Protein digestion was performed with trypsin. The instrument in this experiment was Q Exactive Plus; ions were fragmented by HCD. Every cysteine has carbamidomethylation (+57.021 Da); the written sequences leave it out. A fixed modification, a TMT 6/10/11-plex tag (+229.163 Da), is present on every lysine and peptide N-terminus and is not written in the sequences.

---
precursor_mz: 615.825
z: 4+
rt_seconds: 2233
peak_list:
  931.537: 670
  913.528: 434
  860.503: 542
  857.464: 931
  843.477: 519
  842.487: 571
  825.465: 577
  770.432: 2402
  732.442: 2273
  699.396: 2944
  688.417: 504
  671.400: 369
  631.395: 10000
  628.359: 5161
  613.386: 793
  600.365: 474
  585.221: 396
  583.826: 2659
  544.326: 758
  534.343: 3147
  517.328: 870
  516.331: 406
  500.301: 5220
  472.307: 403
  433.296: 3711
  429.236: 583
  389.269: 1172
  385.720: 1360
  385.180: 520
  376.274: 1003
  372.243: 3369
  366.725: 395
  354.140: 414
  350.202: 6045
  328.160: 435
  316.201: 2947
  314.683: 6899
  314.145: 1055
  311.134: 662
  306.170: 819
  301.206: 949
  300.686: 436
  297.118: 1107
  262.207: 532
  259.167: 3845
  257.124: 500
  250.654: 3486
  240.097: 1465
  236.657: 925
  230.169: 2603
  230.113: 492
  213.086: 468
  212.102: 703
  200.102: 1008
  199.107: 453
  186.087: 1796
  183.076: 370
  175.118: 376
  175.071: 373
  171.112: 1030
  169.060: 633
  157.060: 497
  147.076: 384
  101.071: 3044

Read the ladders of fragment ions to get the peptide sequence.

The precursor sits at m/z 615.825 with charge 4+, so the neutral mass is 2459.271 Da.

Starting from water plus a proton (19.018), the y series reads from the C-terminus:
y1 376.274: +357.256 = K(+229.16)
y2 433.296: +57.022 = G
y3 534.343: +101.047 = T
y4 631.395: +97.052 = P
y5 732.442: +101.047 = T
y6 860.503: +128.061 = Q
y7 931.537: +71.034 = A
From the final y ion to the full peptide (MH+): 1528.74 = residues left unassigned

b ladder from the N-terminus, baseline proton = 1.007:
b1 301.206: +300.199 = A with the terminal +229.16
b2 372.243: +71.037 = A
b3 500.301: +128.058 = Q
b4 628.359: +128.058 = Q
b5 699.396: +71.037 = A
b6 770.432: +71.036 = A
b7 857.464: +87.032 = S

Across the two ladders, b 857.464 to the complement of y 931.537: 672.28 = residues left unassigned

The steps fix AAQQAAS[gap 672.28]AQTPTGK, where a mass stands for residues that they leave open.

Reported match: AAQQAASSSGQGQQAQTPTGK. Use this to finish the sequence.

The gap of 672.28 is SSGQGQQ, calculated 672.283.
The whole peptide comes to 2459.277 Da, against 2459.271 measured.

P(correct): 99%
Fragment matches: 631.395 [y4]; 500.301 [b3]; 628.359 [b4]; 433.296 [y2]; 372.243 [b2]; 534.343 [y3]; 101.071 [imm. Q]; 316.201 [y4^2]; 699.396 [b5]; 230.169 [whole tag]; 770.432 [b6]; 732.442 [y5]; 186.087 [internal-GQ]; 314.145 [internal-QGQ]; 171.112 [internal-TP-CO]; 200.102 [internal-AQ]; 376.274 [y1]; 301.206 [b1]; 857.464 [b7]; 613.386 [y4-H2O]; 212.102 [internal-QT-H2O]; 931.537 [y7]; 842.487 [y6-H2O]; 860.503 [y6]; 385.180 [internal-GQQA]; 843.477 [y6-NH3]; 257.124 [internal-QQ]; 157.060 [internal-SS-H2O]; 230.113 [internal-QT]; 600.365 [a4]; 199.107 [internal-TP]; 328.160 [internal-AQQ]; 913.528 [y7-H2O]; 516.331 [y3-H2O]; 472.307 [a3]; 366.725 [y5^2]; 147.076 [internal-SS-CO]; 175.071 [internal-SS]; 671.400 [a5]